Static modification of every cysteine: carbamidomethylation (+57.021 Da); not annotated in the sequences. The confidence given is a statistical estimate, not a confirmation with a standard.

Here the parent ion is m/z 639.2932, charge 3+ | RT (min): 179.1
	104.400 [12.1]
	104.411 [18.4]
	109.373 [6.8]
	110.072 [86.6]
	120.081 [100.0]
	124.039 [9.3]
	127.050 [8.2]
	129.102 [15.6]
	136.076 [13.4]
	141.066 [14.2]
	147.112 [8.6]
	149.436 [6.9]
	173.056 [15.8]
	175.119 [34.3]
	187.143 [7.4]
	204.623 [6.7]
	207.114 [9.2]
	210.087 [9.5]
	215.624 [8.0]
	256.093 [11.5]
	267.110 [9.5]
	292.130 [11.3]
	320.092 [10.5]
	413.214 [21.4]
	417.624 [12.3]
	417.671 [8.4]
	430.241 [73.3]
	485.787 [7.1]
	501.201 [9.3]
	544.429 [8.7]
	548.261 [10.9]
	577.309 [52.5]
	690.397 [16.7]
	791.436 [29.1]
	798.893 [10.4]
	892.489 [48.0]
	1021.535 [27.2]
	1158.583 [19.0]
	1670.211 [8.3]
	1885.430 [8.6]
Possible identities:
#1 DGM[+15.9949]GFSFHETTIFPGTR, 99%
Molecular formula: C85H122N22O27S
Precursor mass error: +0.4 ppm
Explained intensity: 73%
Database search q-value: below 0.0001
Taxon: Bordetella bronchiseptica
Precursor neutral mass: 1914.858 Da
Residues the ladder does not order: D1-G2, G4-F7, P14-T16
Marked peaks: 175.119 = y1, 430.241 = y4, 215.624 = y4++, 577.309 = y5, 690.397 = y6, 791.436 = y7, 892.489 = y8, 1021.535 = y9, 1158.583 = y10, 798.893 = y14++, 173.056 = b2, 320.092 = b3, 413.214 = y4-NH3, 256.093 = b3-CH4SO, 267.110 = internal HE, 292.130 = internal GFS, 110.072 = Imm-H, 120.081 = Imm-F

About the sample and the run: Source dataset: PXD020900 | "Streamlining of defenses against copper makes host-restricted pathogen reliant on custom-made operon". Species: Bordetella bronchiseptica. The sample: material: cells; medium: Stainer-Scholte medium. enzyme=trypsin. Spectra from Q Exactive.